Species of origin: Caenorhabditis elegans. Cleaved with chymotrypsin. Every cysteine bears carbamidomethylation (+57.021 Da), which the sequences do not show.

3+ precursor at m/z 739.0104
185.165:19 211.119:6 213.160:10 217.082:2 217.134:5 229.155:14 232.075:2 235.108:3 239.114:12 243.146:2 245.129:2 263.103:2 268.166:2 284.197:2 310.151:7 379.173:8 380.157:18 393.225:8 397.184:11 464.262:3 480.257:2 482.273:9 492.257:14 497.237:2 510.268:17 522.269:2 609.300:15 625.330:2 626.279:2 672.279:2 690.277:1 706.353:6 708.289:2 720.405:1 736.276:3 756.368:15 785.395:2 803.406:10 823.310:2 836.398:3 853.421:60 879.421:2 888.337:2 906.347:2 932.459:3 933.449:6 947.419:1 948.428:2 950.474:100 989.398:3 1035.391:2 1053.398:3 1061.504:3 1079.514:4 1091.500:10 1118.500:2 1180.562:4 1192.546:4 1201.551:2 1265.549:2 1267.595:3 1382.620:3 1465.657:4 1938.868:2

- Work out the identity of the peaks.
  - y3, 393.225
- y4, 522.269
- y5, 609.300
- y6, 756.368
- y7, 853.421
- y8, 950.474
- y9, 1079.514
- y10, 1180.562
- y11, 1267.595
- y12, 1382.620
- b2, 213.160
- b3, 284.197
- b8, 948.428
- b11, 1265.549
- b17^2+, 947.419
- y7-NH3, 836.398
- y8-H2O, 932.459
- y8-NH3, 933.449
- y9-H2O, 1061.504
- y13-CH4SO, 1465.657
- y17-CH4SO, 1938.868
- b10-H2O, 1118.500
- b11-CH4SO, 1201.551
- a2, 185.165
- int SE, 217.082
- int PF-CO, 217.134
- int AC, 232.075
- int FS, 235.108
- int NK, 243.146
- int PF, 245.129

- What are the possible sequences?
  IVACNKM[+15.9949]DSTEPPFSEARF (prob. 99%)

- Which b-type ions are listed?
  b2, b3, b8, b11 and b17.

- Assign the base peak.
  For m/z 950.474, the assignment is y8: the last 8 residues (PPFSEARF), charge 1+.

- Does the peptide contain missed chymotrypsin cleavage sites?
  1 missed, following F14.